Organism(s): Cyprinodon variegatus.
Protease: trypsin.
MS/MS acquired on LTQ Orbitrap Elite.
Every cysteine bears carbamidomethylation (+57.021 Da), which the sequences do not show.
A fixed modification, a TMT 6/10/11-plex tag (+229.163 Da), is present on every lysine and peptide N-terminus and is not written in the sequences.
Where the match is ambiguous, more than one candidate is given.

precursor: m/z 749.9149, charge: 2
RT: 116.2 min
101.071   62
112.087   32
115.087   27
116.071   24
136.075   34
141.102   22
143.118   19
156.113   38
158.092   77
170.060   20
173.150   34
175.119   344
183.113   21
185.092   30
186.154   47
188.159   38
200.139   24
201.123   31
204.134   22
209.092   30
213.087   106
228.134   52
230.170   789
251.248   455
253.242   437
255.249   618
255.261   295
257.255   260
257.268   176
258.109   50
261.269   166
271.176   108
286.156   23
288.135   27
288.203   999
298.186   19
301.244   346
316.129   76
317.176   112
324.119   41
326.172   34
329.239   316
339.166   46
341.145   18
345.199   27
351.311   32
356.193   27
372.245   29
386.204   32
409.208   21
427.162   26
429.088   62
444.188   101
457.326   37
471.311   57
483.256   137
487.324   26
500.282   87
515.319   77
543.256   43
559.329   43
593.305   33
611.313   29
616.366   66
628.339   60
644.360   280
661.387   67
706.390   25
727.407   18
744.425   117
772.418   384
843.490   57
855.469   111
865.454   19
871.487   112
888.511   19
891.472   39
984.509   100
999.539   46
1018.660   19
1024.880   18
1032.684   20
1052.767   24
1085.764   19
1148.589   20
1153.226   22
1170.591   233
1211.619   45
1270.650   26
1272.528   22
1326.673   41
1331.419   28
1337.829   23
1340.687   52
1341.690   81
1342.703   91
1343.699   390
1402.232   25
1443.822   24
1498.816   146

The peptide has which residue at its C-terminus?
Arginine, i.e. R.

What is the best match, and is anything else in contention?
VWEQVQPDLR (confidence 0.99)

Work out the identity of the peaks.
y2 288.203
cleaved tag 230.170
b4 772.418
a1 301.244
y1 175.119
b1 329.239
b3 644.360
y9 1170.591
parent 1498.816
y4-NH3 483.256
a4 744.425
b5 871.487
y7 855.469
y2-NH3 271.176
int WEQ 444.188
y8 984.509
y4 500.282
y1-NH3 158.092
b2 515.319
a3 616.366
immonium Q 101.071
y5 628.339
a5 843.490
b6 999.539
b8 1211.619
int WEQV 543.256
int PDL 326.172
immonium R-NH3 112.087
y3-NH3 386.204
y5-NH3 611.313
int QVQ 356.193
a2 487.324
y6 727.407
int QPD 341.145

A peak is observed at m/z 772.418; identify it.
Peak m/z 772.418 -> b4: the first 4 residues (VWEQ), charge 1+.